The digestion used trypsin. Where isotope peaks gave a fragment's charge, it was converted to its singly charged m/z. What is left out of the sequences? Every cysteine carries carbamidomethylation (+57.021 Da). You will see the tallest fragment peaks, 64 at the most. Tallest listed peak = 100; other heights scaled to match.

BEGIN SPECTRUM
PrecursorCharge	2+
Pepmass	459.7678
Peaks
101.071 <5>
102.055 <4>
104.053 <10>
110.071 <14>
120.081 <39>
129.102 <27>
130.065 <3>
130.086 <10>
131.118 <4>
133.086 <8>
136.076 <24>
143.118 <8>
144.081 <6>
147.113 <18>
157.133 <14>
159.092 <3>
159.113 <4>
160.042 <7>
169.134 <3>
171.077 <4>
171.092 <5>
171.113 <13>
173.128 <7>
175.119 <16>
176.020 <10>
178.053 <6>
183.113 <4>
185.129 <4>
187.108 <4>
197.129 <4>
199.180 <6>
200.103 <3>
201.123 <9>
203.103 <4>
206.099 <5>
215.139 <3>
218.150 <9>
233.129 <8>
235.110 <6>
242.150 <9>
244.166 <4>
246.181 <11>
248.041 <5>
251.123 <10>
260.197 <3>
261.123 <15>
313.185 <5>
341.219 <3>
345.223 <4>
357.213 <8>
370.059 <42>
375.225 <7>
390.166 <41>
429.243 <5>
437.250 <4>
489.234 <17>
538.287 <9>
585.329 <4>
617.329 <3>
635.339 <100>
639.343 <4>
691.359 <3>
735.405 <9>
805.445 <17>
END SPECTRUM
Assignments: {"y5": 635.34, "int PYE": 390.17, "y1-H2O": 129.10, "imm Y": 136.08, "y1": 147.11, "int PYEV": 489.23, "y7": 805.45, "b2": 171.11, "y2": 246.18, "y1-NH3": 130.09, "y4": 538.29, "y3-H2O": 357.21, "a2": 143.12, "y3": 375.23, "imm E": 102.06, "y5-H2O": 617.33}
ID: LGIPYEVK [0.99]
Modifications: none; Molecular formula: C44H71N9O12; Explained intensity: 46%; Bonds covered: 7 of 7; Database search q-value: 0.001; Residues the ladder does not order: none